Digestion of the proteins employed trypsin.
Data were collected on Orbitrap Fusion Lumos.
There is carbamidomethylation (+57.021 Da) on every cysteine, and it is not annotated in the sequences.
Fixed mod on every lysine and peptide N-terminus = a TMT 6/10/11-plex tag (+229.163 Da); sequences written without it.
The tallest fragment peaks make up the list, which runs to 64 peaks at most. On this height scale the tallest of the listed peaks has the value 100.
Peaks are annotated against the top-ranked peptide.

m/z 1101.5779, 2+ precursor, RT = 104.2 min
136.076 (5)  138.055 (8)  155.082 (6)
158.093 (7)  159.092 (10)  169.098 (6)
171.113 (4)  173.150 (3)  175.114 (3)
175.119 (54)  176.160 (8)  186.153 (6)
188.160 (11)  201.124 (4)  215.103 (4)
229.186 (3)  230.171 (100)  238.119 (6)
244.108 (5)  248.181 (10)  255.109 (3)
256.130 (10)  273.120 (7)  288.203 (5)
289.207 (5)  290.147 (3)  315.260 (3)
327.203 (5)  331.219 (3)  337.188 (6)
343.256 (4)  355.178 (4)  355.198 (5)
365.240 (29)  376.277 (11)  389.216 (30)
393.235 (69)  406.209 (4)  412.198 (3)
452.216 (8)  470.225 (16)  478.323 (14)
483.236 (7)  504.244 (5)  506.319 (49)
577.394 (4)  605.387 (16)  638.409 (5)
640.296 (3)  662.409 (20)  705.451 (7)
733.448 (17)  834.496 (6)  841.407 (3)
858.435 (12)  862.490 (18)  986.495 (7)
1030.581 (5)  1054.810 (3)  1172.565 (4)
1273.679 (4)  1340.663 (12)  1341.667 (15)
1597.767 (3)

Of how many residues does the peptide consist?
19 amino acid residues.

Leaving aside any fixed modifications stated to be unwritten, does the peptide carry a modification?
None to report.

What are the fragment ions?
136.08 Y immonium, 155.08 internal PG, 158.09 y1-NH3, 159.09 W immonium, 169.10 internal PA, 175.12 y1, 201.12 internal TV, 215.10 internal VD, 230.17 tag ion, 238.12 internal PGT-H2O, 244.11 internal WG, 256.13 internal PGT, 273.12 y2-NH3, 290.15 y2, 355.18 internal PAW, 355.20 internal PGTV, 365.24 a1, 389.22 y3, 393.24 b1, 412.20 internal PAWG, 470.23 internal PGTVD, 478.32 a2, 483.24 internal PAWGA, 504.24 y4, 506.32 b2, 577.39 a3, 605.39 b3, 662.41 b4, 705.45 a5, 733.45 b5, 834.50 a6, 841.41 y8-NH3, 858.44 y8, 862.49 b6, 986.50 y10, 1030.58 b8, 1172.57 y11, 1273.68 b10, 1340.66 y13, 1341.67 y13 M+1, 1597.77 y16

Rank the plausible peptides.
YLVGAEPAWGAPGTVDVDR, 0.99